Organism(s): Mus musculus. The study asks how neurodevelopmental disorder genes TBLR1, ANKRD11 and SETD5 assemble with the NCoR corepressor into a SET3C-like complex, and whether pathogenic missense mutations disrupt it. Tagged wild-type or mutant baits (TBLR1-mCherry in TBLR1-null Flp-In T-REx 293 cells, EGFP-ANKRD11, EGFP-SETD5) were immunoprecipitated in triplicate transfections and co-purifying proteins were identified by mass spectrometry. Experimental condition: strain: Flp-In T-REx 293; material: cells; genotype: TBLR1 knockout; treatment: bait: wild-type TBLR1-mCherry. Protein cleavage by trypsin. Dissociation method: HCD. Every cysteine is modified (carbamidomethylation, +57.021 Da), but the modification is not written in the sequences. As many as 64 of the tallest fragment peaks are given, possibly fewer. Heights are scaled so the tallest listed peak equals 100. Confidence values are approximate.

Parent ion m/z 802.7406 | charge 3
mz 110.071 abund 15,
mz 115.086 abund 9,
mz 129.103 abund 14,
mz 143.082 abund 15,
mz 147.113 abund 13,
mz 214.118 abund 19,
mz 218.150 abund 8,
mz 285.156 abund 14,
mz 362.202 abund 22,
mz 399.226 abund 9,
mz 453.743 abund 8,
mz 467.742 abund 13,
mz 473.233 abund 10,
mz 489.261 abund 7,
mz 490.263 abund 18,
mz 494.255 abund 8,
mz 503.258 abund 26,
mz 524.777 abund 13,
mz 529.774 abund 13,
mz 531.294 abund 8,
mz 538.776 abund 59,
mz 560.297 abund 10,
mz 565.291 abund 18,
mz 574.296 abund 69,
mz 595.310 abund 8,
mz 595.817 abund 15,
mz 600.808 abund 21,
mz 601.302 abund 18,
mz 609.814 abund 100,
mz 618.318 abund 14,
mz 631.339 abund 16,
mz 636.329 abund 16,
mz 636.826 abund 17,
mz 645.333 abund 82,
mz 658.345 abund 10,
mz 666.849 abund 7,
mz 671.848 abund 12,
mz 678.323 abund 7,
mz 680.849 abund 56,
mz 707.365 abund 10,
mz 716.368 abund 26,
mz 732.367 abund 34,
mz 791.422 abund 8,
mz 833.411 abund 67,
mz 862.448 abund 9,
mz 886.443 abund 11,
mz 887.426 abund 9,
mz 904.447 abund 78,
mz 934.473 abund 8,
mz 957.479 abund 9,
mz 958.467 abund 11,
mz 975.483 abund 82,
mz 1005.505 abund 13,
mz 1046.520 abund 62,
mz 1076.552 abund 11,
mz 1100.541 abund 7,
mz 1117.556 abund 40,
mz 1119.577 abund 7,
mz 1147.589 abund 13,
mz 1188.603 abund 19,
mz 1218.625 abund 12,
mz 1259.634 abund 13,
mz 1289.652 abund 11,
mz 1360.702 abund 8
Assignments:
| m/z | ion |
|---|---|
| 147.113 | y1 +K |
| 218.150 | y2 +A |
| 362.202 | y4 +GS |
| 490.263 | y5 +Q |
| 618.318 | y6 +Q |
| 732.367 | y7 +N |
| 833.411 | y8 +T |
| 904.447 | y9 +A |
| 975.483 | y10 +A |
| 1046.520 | y11 +A |
| 1117.556 | y12 +A |
| 1188.603 | y13 +A |
| 1259.634 | y14 +A |
| 399.226 | b3 +[Acetyl]-DKL |
| 934.473 | b8 |
| 467.742 | b8^2 |
| 1005.505 | b9 +A |
| 503.258 | b9^2 |
| 1076.552 | b10 +A |
| 538.776 | b10^2 |
| 1147.589 | b11 +A |
| 574.296 | b11^2 |
| 1218.625 | b12 +A |
| 609.814 | b12^2 |
| 1289.652 | b13 +A |
| 645.333 | b13^2 |
| 1360.702 | b14 +A |
| 680.849 | b14^2 |
| 716.368 | b15^2 +A |
| 129.103 | y1-H2O |
| 473.233 | y5-NH3 |
| 601.302 | y6-NH3 |
| 886.443 | y9-H2O |
| 887.426 | y9-NH3 |
| 957.479 | y10-H2O |
| 958.467 | y10-NH3 |
| 1100.541 | y12-NH3 |
| 494.255 | b9-H2O^2 |
| 529.774 | b10-H2O^2 |
| 565.291 | b11-H2O^2 |
| 600.808 | b12-H2O^2 |
| 636.329 | b13-H2O^2 |
| 636.826 | b13-NH3^2 |
| 671.848 | b14-H2O^2 |
| 707.365 | b15-H2O^2 |
| 115.086 | internal AA-CO |
| 143.082 | internal AA |
| 214.118 | internal AAA |
| 285.156 | internal AAAA |
| 110.071 | imm. H |
Hits:
  [Acetyl]-DKLAQQHAAAAAAAAAATNQQGSAK (prob. 50%)
  other (prob. 50%)
Observed mass: 2405.200 Da